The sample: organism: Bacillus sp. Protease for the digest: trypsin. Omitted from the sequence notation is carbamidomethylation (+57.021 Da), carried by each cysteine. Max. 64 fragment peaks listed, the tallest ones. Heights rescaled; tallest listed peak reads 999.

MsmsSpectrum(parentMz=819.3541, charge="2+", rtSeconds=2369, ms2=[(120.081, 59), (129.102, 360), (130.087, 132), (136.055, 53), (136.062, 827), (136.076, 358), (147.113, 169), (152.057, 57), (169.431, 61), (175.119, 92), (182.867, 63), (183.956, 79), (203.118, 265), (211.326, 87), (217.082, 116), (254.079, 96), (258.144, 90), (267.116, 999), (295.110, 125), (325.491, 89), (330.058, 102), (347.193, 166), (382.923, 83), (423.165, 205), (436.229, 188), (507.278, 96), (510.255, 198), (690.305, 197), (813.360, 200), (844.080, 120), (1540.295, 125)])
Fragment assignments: Imm-F 120.081; y1-H2O 129.102; y1-NH3 130.087; Imm-Y 136.076; y1 147.113; internal SE 217.082; y2-H2O 258.144; a2 267.116; b2 295.110; y3 347.193; b3 423.165; y4 510.255; y7 813.360
Sequences that fit: {"M[Oxidation]FQDSSLSESYAEK": "good, 90%"}
Modified residues: oxidation on M1
Calculated mass: 1636.6927 Da
Error: +0.6 ppm
Intensity explained: 54%
Cleavages seen: 6 of 13
Precursor neutral mass: 1636.694 Da
Stretches of unproven order: M1-F2, D4-L7, S8-S10, A12-E13